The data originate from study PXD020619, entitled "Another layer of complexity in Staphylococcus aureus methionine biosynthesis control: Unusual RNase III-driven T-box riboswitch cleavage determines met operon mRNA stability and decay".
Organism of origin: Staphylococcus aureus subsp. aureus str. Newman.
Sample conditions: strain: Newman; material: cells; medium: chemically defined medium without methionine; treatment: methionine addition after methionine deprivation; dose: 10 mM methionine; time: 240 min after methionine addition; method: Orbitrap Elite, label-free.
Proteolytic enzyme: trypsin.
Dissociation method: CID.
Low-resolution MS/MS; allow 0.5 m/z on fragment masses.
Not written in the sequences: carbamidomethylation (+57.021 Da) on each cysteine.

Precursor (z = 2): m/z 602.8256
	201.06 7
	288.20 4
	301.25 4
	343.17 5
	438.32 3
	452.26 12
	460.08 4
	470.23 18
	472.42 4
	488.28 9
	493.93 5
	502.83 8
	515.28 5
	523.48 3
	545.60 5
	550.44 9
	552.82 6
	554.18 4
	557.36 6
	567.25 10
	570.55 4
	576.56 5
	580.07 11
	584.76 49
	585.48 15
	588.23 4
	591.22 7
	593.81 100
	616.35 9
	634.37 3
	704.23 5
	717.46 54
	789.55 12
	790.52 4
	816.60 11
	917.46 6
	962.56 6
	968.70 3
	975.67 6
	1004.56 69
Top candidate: TVSTVTTVDGPK
Probability correct: 0.99
Modifications: none
Formula: C51H89N13O20
Matched intensity: 62%
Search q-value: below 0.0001
From protein: Aerobactin biosynthesis IucA/IucC family protein (NWMN_2080, A0A0H3K9W0)
Peak labels: 301.25 y3+; 515.28 y5+; 616.35 y6+; 717.46 y7+; 816.60 y8+; 917.46 y9+; 1004.56 y10+; 502.83 y10++; 201.06 b2+; 288.20 b3+; 488.28 b5+; 789.55 b8+; 470.23 b5-H2O+; 593.81 precursor-H2O++; 790.52 b8+ M+1